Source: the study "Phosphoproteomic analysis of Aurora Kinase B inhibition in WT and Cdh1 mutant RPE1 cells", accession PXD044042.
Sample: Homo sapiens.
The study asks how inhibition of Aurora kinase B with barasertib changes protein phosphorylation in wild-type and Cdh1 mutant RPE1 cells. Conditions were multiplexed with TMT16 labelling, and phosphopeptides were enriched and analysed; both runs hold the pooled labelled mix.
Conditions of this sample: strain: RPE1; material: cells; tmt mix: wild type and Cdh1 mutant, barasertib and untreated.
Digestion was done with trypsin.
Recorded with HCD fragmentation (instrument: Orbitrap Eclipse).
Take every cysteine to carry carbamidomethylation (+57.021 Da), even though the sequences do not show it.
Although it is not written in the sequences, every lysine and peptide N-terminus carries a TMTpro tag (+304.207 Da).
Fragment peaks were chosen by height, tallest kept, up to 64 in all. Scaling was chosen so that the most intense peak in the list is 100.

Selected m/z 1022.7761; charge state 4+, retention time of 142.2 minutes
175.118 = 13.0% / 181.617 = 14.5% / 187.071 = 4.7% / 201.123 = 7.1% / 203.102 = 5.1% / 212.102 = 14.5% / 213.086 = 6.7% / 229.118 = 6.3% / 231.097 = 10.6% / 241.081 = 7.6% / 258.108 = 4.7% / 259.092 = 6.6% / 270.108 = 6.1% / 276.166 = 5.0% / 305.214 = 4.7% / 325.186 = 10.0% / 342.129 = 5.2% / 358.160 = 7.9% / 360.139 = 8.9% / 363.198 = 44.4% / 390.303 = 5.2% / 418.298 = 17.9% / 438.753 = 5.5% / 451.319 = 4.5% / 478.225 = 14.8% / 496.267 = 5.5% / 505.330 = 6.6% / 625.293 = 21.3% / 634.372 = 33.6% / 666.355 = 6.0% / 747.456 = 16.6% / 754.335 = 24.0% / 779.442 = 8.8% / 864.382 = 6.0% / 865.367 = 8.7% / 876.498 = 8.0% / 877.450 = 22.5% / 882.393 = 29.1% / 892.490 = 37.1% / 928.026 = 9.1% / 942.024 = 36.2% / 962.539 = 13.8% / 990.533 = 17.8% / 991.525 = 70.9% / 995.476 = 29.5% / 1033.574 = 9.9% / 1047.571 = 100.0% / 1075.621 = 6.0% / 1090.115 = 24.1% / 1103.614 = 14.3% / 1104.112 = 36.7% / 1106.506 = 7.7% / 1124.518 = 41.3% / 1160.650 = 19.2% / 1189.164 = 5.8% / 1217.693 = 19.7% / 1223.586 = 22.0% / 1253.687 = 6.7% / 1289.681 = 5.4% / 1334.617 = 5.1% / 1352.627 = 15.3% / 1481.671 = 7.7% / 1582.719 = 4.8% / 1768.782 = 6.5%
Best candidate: LSELEDLLPSRPEVPNIIGETEEVELQEFDSTR (near certain, 99%)
Chemical formula: C172[13C]7H288N42[15N]2O64 | Monoisotopic mass: 4087.0810 Da | Precursor mass error: -1.4 ppm | Intensity explained: 84% | Bonds covered: 27 of 32 | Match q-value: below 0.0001 | Measured neutral mass: 4087.075 Da | Residues the ladder does not order: P9-R11, P12-E13, P15-N16
Identified fragments: y1 = 175.118, y2 = 276.166, y3 = 363.198, y4 = 478.225, y5 = 625.293, y6 = 754.335, y7 = 882.393, y8 = 995.476, y9 = 1124.518, y10 = 1223.586, y11 = 1352.627, y12 = 1481.671, y13 = 1582.719, y15 = 1768.782, b1 = 418.298, b2 = 505.330, b3 = 634.372, b4 = 747.456, b5 = 876.498, b6 = 991.525, b8 = 1217.693, b11^2 = 779.442, b13^2 = 892.490, b14^2 = 942.024, b16^2 = 1047.571, b17^2 = 1104.112, b18^2 = 1160.650, b19^2 = 1189.164, b20^2 = 1253.687, y7-18 = 864.382, y7-17 = 865.367, y9-18 = 1106.506, y11-18 = 1334.617, a1 = 390.303, internal-GE = 187.071, internal-DL-28 = 201.123, internal-ET-28 = 203.102, internal-PN = 212.102, internal-ET-18 = 213.086, internal-DL = 229.118, internal-ET = 231.097, internal-EE-18 = 241.081, internal-QE = 258.108, internal-EE = 259.092, internal-PNI = 325.186, internal-ETE-18 = 342.129, internal-LED = 358.160, internal-ETE = 360.139, internal-PSRPEV = 666.355, tag ion = 305.214